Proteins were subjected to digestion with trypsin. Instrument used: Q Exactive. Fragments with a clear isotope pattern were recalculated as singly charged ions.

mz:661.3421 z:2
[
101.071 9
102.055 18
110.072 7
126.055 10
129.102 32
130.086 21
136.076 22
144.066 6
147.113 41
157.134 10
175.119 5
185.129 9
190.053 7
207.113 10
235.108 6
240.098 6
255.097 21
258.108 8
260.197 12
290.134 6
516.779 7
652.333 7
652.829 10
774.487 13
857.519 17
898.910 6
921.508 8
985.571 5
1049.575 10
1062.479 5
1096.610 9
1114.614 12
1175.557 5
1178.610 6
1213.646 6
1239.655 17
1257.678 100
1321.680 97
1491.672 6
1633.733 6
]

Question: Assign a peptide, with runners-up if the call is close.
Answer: (ac)-TEQM(ox)TVRGTLK
How sure: almost certain

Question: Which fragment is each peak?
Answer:
mz,ion
101.07,Imm-Q
102.06,Imm-E
129.10,y1-H2O
130.09,y1-NH3
144.07,b1
147.11,y1
255.10,b2-H2O
260.20,y2
516.78,y9-NH3++
652.33,precursor-H2O++
652.83,precursor-NH3++
774.49,y7
857.52,y8-CH4SO
921.51,y8
985.57,y9-CH4SO
1049.58,y9
1062.48,b9
1114.61,y10-CH4SO
1175.56,b10
1178.61,y10
1321.68,precursor

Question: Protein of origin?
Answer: Small ribosomal subunit protein RACK1 (gnb2l1, O42248), residues 2 to 12.

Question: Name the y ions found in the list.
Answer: y1, y2, y7, y8, y9 and y10.

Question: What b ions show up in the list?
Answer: b1, b9 and b10.

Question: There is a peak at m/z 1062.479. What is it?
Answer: Peak m/z 1062.479 -> b9: the first 9 residues (TEQMTVRGT), charge 1+.